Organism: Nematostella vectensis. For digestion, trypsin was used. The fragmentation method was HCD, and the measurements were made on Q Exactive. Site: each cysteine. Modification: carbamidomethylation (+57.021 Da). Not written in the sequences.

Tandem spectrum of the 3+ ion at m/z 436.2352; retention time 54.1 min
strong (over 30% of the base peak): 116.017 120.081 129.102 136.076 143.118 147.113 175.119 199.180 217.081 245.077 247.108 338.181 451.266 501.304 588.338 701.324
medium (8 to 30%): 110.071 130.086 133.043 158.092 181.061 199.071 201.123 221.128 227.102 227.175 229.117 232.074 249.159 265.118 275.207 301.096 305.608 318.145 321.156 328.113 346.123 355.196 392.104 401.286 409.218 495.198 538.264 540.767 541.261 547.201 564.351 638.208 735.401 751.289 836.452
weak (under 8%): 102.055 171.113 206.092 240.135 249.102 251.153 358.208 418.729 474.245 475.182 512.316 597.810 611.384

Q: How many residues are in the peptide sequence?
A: Peptide length = 11 residues.

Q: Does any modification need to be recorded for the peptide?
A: No, none.

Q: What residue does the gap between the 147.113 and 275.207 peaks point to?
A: Observed 128.094, residue mass 128.095, matched to lysine (K).

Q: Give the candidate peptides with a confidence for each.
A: LIDETFSPEKK - confident, 99%

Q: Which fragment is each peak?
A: a2+ = 199.180; y1-H2O+ = 129.102; immonium F = 120.081; y1+ = 147.113; y4+ = 501.304; y5+ = 588.338; y2+ = 275.207; y1-NH3+ = 130.086; y7+ = 836.452; y9++ = 540.767; internal-DET-H2O = 328.113; y6+ = 735.401; internal-PEK = 355.196; internal-DET = 346.123; b2+ = 227.175; y8-H2O++ = 474.245; y4++ = 251.153; y7++ = 418.729; immonium E = 102.055

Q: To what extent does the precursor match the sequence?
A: Theory gives m/z 436.2345; the error is then +1.6 ppm.

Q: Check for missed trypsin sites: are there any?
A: 1 left uncut: after K10.

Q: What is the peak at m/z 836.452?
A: The ion y7+ accounts for m/z 836.452: the last 7 residues (TFSPEKK), charge 1+.